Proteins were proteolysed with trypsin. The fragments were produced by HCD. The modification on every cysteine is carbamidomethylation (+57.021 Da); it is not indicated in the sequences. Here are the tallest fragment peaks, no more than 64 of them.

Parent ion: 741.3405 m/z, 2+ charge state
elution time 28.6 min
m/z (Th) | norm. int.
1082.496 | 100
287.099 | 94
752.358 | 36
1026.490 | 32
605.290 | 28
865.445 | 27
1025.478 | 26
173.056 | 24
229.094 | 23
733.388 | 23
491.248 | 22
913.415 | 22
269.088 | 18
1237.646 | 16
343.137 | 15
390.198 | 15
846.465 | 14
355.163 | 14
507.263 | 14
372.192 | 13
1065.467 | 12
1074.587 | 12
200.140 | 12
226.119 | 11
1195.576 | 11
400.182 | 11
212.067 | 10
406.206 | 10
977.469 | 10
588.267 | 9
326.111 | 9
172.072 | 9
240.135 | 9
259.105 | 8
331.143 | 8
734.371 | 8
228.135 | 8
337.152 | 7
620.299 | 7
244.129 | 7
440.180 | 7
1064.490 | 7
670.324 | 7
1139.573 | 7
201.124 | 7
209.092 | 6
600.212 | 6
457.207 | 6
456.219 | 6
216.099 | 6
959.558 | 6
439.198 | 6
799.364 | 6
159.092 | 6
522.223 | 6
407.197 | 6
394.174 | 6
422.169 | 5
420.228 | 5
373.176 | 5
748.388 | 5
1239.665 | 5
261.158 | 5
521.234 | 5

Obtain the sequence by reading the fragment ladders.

The precursor appears at m/z 741.3405 with charge 2+; its neutral mass is 1480.666 Da.

Stepping through the y ions from the C-terminus, beginning from water plus a proton (19.018):
y? 390.198: +371.180 = a gap that this step does not resolve
y? 491.248: +101.050 = T
y? 605.290: +114.042 = N
y? 752.358: +147.068 = F
y? 865.445: +113.087 = L/I
y? 1025.478: +160.033 = C(+57.02)
y? 1082.496: +57.018 = G
y? 1195.576: +113.080 = L/I
Mass difference, last y ion to MH+: 286.10 = a gap that this step does not resolve

Series: b; read from: N-terminus; start: a proton (1.007):
b2 173.056: +172.049 = maybe D + G; order not shown
b3 287.099: +114.043 = N
b4 400.182: +113.083 = L/I
b5 457.207: +57.025 = G

Result: <172.049>NLGCLFNT<371.180>, incomplete where a mass is shown. Leu and Ile weigh the same, so both are written L.

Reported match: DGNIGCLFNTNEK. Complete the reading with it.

172.049 = DG (calculated 172.048)
371.180 = NEK (calculated 371.180)
Whole peptide: calculated 1480.662 Da, measured 1480.666.

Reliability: almost certain
Peak assignments: 172.072 int GN | 173.056 b2 | 200.140 int NI-CO | 216.099 int NT | 228.135 int NI | 259.105 a3 | 261.158 int LF | 269.088 b3-H2O | 287.099 b3 | 331.143 int IGC | 372.192 y3-H2O | 373.176 y3-NH3 | 390.198 y3 | 400.182 b4 | 439.198 b5-H2O | 440.180 b5-NH3 | 457.207 b5 | 491.248 y4 | 588.267 y5-NH3 | 600.212 b6-NH3 | 605.290 y5 | 752.358 y6 | 865.445 y7 | 1025.478 y8 | 1026.490 y8 iso1 | 1064.490 y9-H2O | 1065.467 y9-NH3 | 1082.496 y9 | 1195.576 y10
Likely interfering peptide: DKYDLIIVDSSGR/2 at m/z 740.89, with 244.129 b2 | 406.206 y4 | 521.234 y5 | 522.223 b4 | 620.299 y6 | 733.388 y7 | 748.388 b6 | 846.465 y8 | 959.558 y9 | 1074.587 y10 | 1237.646 y11